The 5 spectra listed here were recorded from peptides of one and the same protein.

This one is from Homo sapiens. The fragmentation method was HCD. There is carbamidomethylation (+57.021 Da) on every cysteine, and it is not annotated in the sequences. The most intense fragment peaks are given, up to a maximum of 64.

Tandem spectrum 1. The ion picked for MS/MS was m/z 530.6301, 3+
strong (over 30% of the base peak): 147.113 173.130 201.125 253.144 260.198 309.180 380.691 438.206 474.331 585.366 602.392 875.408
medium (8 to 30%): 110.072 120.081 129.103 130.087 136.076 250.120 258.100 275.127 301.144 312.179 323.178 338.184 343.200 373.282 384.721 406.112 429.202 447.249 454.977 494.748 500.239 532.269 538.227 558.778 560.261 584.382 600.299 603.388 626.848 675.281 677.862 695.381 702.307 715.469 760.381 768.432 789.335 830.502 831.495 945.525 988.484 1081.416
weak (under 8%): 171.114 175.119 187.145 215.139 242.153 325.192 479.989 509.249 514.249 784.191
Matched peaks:
147.11: y1
260.20: y2
373.28: y3
187.15: y3(2+)
474.33: y4
602.39: y5
715.47: y6
830.50: y7
945.53: y8
626.85: y11(2+)
695.38: y12(2+)
201.13: b2
338.18: b3
532.27: b5
323.18: b6(2+)
760.38: b7
380.69: b7(2+)
875.41: b8
438.21: b8(2+)
988.48: b9
494.75: b9(2+)
558.78: b10(2+)
129.10: y1-H2O
130.09: y1-NH3
584.38: y5-H2O
585.37: y5-NH3
514.25: b5-H2O
429.20: b8-H2O(2+)
600.30: b11-H2O(2+)
173.13: a2
171.11: int. GL
215.14: int. TL
242.15: int. IQ
275.13: int. HH
343.20: int. IQT
110.07: imm. H
Best candidate: SLHHGLDDIQTLIK [99%]

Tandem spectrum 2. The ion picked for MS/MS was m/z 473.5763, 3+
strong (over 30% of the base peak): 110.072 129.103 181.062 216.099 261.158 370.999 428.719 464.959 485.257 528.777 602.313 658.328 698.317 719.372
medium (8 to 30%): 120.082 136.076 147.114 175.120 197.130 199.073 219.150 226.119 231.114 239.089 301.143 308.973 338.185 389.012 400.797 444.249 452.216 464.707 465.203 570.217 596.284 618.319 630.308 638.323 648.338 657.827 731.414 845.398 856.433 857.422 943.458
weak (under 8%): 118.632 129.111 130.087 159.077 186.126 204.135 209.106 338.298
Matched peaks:
147.11: y1
261.16: y2
648.34: y6
719.37: y7
856.43: y8
428.72: y8(2+)
485.26: y9(2+)
528.78: y10(2+)
602.31: y11(2+)
216.10: b2
129.10: y1-H2O
130.09: y1-NH3
657.83: y12-NH3(2+)
199.07: b2-NH3
159.08: int. AS
209.11: int. HA
338.19: int. SIH
110.07: imm. H
120.08: imm. F
Best candidate: SQFSIHASSNVNK [99%]

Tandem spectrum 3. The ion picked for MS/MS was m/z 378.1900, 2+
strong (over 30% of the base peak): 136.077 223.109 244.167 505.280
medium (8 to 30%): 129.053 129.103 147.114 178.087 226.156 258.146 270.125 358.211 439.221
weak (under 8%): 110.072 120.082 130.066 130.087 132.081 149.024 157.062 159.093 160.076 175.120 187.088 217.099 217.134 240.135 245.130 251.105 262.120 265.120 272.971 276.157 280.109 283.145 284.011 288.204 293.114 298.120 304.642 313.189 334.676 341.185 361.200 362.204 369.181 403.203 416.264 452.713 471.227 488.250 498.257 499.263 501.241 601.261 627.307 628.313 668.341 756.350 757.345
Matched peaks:
147.11: y1
244.17: y2
358.21: y3
505.28: y4
668.34: y5
334.68: y5(2+)
251.11: b2
129.10: y1-H2O
130.09: y1-NH3
226.16: y2-H2O
341.19: y3-NH3
488.25: y4-NH3
223.11: a2
262.12: int. FN
120.08: imm. F
136.08: imm. Y
Best candidate: SYFNPK [90%]

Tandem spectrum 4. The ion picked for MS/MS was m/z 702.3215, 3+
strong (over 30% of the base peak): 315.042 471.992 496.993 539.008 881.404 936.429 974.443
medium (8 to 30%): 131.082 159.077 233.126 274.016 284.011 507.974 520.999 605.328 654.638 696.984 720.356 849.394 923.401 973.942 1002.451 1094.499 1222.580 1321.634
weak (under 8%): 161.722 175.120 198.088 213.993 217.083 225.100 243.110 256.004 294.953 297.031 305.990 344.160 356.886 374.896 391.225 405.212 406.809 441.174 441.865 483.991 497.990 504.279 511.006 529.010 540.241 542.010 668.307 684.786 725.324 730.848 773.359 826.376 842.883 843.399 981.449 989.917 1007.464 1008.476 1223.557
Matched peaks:
175.12: y1
405.21: y3
504.28: y4
605.33: y5
720.36: y6
849.39: y7
936.43: y8
1007.46: y9
1094.50: y10
1321.63: y12
773.36: y14(2+)
881.40: y16(2+)
973.94: y18(2+)
1002.45: y19(2+)
159.08: b2
344.16: b4
198.09: b3-H2O
684.79: b14-NH3(2+)
131.08: a2
243.11: int. GGQ
441.17: int. SESH
974.44: y18(2+) M+1
1008.48: y9 M+1
Best candidate: TGGQSESHVQSASEDTVTER [99%]

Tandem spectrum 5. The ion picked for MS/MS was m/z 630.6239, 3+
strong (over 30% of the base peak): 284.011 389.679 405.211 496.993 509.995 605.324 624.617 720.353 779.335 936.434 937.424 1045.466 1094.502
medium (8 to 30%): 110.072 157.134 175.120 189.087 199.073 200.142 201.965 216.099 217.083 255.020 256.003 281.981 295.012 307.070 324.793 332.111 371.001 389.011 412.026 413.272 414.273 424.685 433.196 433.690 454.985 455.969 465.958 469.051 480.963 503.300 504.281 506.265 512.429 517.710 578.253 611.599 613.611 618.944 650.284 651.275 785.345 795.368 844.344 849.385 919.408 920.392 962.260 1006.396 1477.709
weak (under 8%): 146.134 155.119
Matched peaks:
175.12: y1
405.21: y3
504.28: y4
605.32: y5
720.35: y6
936.43: y8
1094.50: y10
216.10: b2
919.41: y8-NH3
199.07: b2-NH3
651.28: b6-NH3
779.34: b7-NH3
389.68: b7-H2O(2+)
433.20: b8-H2O(2+)
433.69: b8-NH3(2+)
785.35: b15-NH3(2+)
624.62: precursor-H2O(3+)
189.09: int. SE-CO
217.08: int. SE
332.11: int. SED
110.07: imm. H
Best candidate: QSESHVQSASEDTVTER [99%]

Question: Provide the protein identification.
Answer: tRNA (guanine(27)-N(2))-dimethyltransferase (TRMT1L, Q7Z2T5).

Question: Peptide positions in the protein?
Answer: SYFNPK (250-255), SLHHGLDDIQTLIK (548-561), SQFSIHASSNVNK (573-585), TGGQSESHVQSASEDTVTER (697-716), QSESHVQSASEDTVTER (700-716).

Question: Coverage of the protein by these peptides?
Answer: 53 of 733 residues, which is 7%.